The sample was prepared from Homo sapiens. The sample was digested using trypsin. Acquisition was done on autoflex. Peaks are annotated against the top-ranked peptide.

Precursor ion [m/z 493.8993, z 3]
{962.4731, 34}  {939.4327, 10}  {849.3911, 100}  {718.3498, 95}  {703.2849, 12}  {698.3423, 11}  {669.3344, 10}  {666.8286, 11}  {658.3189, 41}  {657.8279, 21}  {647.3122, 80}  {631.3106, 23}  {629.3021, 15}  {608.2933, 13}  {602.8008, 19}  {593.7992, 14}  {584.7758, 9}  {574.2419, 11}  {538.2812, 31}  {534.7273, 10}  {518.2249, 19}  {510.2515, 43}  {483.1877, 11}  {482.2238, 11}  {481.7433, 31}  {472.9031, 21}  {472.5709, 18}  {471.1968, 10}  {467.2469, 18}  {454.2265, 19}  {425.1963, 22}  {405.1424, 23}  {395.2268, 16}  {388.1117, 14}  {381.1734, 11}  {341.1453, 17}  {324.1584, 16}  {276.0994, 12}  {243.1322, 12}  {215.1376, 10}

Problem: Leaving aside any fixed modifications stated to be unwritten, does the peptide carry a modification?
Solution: Yes, record oxidation on M1.

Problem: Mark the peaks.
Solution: 395.2268 [y3 +FTK] | 510.2515 [y4 +D] | 647.3122 [y5 +H] | 324.1584 [y5^2+] | 718.3498 [y6 +A] | 849.3911 [y7 +M] | 425.1963 [y7^2+] | 962.4731 [y8 +L] | 481.7433 [y8^2+] | 538.2812 [y9^2+ +L] | 602.8008 [y10^2+ +E] | 666.8286 [y11^2+ +Q] | 276.0994 [b2 +M(+15.99)Q] | 405.1424 [b3 +E] | 518.2249 [b4 +L] | 631.3106 [b5 +L] | 629.3021 [y5-H2O] | 593.7992 [y10-H2O^2+] | 657.8279 [y11-H2O^2+] | 658.3189 [y11-NH3^2+] | 341.1453 [b3-CH4SO] | 388.1117 [b3-NH3] | 454.2265 [b4-CH4SO] | 534.7273 [b9-NH3^2+] | 472.5709 [parent-CH4SO^3+] | 215.1376 [internal-EL-CO] | 243.1322 [internal-EL] | 471.1968 [internal-AHDF] | 472.9031 [parent-CH4SO^3+ 13C]

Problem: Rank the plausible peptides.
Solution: {"M(+15.99)QELLMAHDFTK": "confident, 99%"}

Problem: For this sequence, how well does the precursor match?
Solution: The computed m/z is 493.9039; the error is therefore -9.2 ppm.

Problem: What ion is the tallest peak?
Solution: Ion y7 is the peak at m/z 849.3911: the last 7 residues (MAHDFTK), charge 1+.

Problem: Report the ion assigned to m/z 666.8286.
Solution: The ion y11^2+ accounts for m/z 666.8286: the last 11 residues (QELLMAHDFTK), charge 2+.

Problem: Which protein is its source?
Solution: EH domain-containing protein 2 (EHD2, Q9NZN4), residues 359 to 370.